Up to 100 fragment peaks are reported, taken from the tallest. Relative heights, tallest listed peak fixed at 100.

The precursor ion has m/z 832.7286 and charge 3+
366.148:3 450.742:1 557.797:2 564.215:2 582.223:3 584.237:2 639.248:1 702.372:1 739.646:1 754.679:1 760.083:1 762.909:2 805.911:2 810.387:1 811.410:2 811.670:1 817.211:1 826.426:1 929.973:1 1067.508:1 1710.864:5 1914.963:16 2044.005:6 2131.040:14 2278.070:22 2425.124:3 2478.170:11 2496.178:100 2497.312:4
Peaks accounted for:
450.742 → y8++
1710.864 → y15
1914.963 → y17
2044.005 → y18
2131.040 → y19
2278.070 → y20
2425.124 → y21
366.148 → b3
582.223 → b5
639.248 → b6
564.215 → b5-H2O
2496.178 → p
First choice: AFM(ox)SEGFTSFSQIFHSSDLTIK, probability 90%
Monoisotopic mass: 2495.1679 Da
Error: -1.6 ppm
Matched intensity: 83%
Cleavages seen: 8 of 21
Order not shown by the fragments: T8-F14, H15-K22

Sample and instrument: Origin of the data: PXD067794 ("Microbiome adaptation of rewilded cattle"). The sample analysed here came from Bos taurus. Recorded for this sample: material: feces; setting: rewilded free-ranging herd, forest and coastal foraging; extract: microbial cell protein, in-gel tryptic digest. The protein sample was treated with trypsin for digestion. MS/MS acquired on timsTOF Pro.